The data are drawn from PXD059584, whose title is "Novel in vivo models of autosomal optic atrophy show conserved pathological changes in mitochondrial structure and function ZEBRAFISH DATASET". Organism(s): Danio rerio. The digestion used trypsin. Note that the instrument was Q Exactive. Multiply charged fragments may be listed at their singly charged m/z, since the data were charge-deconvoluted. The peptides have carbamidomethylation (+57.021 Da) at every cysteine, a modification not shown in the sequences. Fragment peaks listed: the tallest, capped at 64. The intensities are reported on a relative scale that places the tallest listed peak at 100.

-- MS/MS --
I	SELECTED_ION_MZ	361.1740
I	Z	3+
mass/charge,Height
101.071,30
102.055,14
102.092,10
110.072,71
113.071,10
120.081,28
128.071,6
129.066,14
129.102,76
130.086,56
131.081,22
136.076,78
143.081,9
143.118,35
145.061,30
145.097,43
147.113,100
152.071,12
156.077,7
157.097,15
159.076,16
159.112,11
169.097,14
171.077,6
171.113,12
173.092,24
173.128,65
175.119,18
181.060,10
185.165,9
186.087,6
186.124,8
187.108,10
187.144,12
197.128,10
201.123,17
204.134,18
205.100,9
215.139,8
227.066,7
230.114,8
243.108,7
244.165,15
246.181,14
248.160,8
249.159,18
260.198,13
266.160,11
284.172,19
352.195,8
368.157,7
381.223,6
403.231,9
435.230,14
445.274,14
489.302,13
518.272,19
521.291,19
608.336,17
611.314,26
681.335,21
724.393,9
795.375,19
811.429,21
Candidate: ASGANYSFHK [very strong]
Modified residues: none
Matched intensity: 42%
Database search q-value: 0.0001
Taxon: Danio rerio
Peak assignments:
ion	m/z
y1	147.113
Y immonium	136.076
y1-H2O	129.102
H immonium	110.072
y1-NH3	130.086
F immonium	120.081
a2	131.081
y5	681.335
y2	284.172
y6	795.375
y4	518.272
b2	159.076
y2-H2O	266.160
internal GAN	243.108